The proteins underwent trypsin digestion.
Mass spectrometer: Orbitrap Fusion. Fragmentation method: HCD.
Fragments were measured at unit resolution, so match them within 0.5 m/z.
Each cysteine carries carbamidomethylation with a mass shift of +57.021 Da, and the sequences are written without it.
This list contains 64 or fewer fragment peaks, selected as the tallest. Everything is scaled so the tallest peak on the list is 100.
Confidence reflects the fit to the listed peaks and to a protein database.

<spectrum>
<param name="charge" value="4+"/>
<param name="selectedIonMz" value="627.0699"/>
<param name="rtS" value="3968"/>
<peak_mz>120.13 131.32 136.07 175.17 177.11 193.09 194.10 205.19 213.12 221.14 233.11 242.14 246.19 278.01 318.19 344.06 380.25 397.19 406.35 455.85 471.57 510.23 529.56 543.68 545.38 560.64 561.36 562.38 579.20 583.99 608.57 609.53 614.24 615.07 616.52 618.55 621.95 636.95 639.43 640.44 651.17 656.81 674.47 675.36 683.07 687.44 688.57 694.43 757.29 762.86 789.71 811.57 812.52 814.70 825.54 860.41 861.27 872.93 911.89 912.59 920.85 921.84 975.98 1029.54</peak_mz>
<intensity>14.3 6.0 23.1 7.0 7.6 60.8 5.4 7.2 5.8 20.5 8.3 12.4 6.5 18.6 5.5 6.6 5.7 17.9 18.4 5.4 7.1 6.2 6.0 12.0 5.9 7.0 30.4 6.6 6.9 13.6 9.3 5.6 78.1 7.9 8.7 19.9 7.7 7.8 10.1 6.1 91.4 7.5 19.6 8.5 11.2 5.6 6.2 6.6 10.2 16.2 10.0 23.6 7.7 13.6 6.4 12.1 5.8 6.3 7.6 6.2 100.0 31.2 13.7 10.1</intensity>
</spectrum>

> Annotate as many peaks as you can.
y1 +R (175.17), y5 (561.36), y6 +I (674.47), y7 +H (811.57), y7²⁺ (406.35), y8²⁺ +V (455.85), y14²⁺ (757.29), y15²⁺ +N (814.70), y15³⁺ (543.68), y17²⁺ +PD (920.85), y17³⁺ (614.24), b2 +GY (221.14), b8-H2O (860.41), a2 (193.09), Imm-F (120.13), Imm-Y (136.07), y5+i (562.38), y7+i (812.52), b8-H2O+i (861.27)

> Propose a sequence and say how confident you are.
{"GYGFIQPDNGGKDVFVHISAVER": 0.99}

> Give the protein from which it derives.
Cold-shock DNA-binding domain protein (TK0001_4950, A0A2N9AW19), residues 141 to 163 (shared; other genes: 1).

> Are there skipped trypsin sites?
Yes, 1: after K12.

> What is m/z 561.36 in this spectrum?
The ion at m/z 561.36 is y5, corresponding to the last 5 residues (SAVER), charge 1+.

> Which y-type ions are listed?
y1, y5, y6, y7, y8, y14, y15 and y17.